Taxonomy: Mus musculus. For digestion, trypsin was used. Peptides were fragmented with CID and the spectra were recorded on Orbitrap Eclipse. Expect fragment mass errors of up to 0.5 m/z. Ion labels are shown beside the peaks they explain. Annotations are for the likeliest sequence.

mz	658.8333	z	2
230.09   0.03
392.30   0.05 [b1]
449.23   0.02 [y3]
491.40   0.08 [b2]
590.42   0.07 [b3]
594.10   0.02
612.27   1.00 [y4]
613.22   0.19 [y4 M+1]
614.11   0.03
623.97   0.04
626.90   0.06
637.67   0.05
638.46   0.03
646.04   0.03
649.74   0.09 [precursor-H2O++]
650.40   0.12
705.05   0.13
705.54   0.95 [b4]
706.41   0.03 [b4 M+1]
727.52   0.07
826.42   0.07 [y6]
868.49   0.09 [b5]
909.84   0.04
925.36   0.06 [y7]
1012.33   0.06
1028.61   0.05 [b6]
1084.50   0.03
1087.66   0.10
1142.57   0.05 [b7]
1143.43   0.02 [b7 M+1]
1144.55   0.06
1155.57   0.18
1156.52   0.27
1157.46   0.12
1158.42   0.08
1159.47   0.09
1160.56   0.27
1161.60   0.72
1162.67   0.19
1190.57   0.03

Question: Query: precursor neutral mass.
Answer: Using (m/z − 1.00728) × 2, the mass is 1315.652 Da.

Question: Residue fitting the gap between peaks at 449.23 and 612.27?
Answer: Here the gap is 163.04, a match for tyrosine (Y) with its residue mass of 163.06.

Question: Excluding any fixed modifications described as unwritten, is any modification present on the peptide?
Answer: Yes - a TMTpro tag on the N-terminus and carbamidomethylation on C6.

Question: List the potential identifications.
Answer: [TMTpro]-SVVDYC[Carbamidomethyl]NR - almost certain